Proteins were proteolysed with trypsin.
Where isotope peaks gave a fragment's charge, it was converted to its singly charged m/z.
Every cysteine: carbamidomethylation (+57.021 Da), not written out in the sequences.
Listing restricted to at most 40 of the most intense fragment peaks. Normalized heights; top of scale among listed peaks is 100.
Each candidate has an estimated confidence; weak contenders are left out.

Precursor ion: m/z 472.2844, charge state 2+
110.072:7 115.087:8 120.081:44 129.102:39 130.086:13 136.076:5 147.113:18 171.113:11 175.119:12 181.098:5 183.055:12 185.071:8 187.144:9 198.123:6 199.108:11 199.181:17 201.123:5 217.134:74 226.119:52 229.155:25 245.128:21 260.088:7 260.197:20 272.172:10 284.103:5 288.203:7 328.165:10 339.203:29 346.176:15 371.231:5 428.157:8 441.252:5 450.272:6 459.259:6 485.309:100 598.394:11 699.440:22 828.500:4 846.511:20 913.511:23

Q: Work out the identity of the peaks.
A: 120.081 = immonium F, 129.102 = y1-H2O, 130.086 = y1-NH3, 147.113 = y1, 198.123 = PQ-CO internal, 217.134 = a2, 226.119 = PQ internal, 245.128 = b2, 260.197 = y2, 328.165 = b3-H2O, 339.203 = LPQ internal, 346.176 = b3, 371.231 = y3-NH3, 441.252 = b4-H2O, 459.259 = b4, 485.309 = y4, 598.394 = y5, 699.440 = y6, 828.500 = y7-H2O, 846.511 = y7

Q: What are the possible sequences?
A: PFTLPQLK
Match probability: 99%